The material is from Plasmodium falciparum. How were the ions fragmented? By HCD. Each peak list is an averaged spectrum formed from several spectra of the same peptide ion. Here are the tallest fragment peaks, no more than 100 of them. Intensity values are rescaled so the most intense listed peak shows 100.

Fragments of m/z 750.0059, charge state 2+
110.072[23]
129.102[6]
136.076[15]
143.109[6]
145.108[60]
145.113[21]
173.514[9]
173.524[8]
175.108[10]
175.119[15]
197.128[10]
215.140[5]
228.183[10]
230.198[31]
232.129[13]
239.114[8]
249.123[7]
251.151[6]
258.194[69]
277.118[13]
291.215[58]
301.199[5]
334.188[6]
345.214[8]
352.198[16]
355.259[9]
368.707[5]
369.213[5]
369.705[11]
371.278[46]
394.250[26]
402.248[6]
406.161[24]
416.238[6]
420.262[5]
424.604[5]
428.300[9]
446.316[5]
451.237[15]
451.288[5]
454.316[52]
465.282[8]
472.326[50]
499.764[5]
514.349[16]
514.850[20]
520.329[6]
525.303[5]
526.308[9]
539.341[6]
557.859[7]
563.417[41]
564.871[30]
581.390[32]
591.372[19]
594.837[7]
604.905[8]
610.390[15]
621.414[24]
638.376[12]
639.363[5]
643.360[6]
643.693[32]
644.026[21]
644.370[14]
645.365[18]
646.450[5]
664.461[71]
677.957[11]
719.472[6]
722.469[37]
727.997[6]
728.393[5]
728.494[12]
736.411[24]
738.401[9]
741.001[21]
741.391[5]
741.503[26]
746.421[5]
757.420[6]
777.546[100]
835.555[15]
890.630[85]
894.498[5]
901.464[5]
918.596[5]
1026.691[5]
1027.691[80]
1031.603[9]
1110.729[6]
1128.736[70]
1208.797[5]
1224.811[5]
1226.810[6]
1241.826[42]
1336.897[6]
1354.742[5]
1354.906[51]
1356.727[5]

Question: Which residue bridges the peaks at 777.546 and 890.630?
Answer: For a gap of 113.084, the match is leucine or isoleucine (L/I), with residue mass 113.084.

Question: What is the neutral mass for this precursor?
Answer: 1497.997 Da, calculated as (m/z − 1.00728) × 2.

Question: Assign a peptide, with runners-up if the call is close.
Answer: (+144.10)-IITHLLTK(+144.10)K(+144.10)
Match probability: 0.99
Other contenders: none

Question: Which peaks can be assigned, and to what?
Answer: imm H = 110.07 | intact tag = 145.11 | internal IT-H2O = 197.13 | internal IT = 215.14 | a1 = 230.20 | internal TH = 239.11 | internal HL = 251.15 | b1 = 258.19 | y1 = 291.22 | internal ITH-H2O = 334.19 | internal ITH = 352.20 | b2 = 371.28 | b3-H2O = 454.32 | internal ITHL = 465.28 | b3 = 472.33 | y6++ = 514.35 | y6++ isotope = 514.85 | y2 = 563.42 | y7++ = 564.87 | b4-H2O = 591.37 | b8++ = 604.91 | y8++ = 621.41 | y3-H2O = 646.45 | y3 = 664.46 | b5 = 722.47 | precursor-H2O++ = 741.00 | precursor-H2O++ isotope = 741.50 | y4 = 777.55 | b6 = 835.56 | y5 = 890.63 | b7-H2O = 918.60 | y6 = 1027.69 | y7-H2O = 1110.73 | y7 = 1128.74 | b8 = 1208.80 | y8 = 1241.83

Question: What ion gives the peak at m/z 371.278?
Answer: m/z 371.278 is assigned as b2, that is, the first 2 residues (II), charge 1+.

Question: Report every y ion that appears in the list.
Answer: y1, y2, y3, y4, y5, y6, y7 and y8.

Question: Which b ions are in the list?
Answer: b1, b2, b3, b5, b6 and b8.